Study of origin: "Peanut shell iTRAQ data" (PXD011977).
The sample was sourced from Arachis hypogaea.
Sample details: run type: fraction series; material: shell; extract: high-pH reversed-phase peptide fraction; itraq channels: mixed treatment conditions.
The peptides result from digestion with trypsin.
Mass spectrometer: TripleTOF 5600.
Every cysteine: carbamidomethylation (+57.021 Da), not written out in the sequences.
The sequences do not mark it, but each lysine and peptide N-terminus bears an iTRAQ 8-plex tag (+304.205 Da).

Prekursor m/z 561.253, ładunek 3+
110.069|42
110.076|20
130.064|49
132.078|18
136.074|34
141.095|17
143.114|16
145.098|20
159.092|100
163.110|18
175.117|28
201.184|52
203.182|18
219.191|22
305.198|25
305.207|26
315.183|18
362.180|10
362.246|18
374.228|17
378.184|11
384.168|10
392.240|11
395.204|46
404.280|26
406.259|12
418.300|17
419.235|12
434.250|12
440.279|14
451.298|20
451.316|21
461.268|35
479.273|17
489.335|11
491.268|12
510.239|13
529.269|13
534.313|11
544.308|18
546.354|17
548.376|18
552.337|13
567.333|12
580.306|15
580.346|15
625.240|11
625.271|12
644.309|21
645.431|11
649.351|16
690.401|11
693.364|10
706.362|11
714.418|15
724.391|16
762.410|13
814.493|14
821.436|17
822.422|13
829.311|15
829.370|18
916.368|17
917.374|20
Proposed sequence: SSTWSGFDDYGR
Confidence: 99%
Molecular formula: C67[13C]7H104N19[15N]O25
Theoretical neutral mass: 1680.7687 Da
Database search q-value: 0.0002
Peak labels: 136.07 Y immonium; 159.09 W immonium; 175.12 y1; 305.21 tag ion; 378.18 y3-NH3; 392.24 b1; 395.20 y3; 451.30 a2; 461.27 b2-H2O; 479.27 b2; 510.24 y4; 552.34 a3; 580.31 b3; 625.27 y5; 829.37 y7; 916.37 y8; 917.37 y8 iso1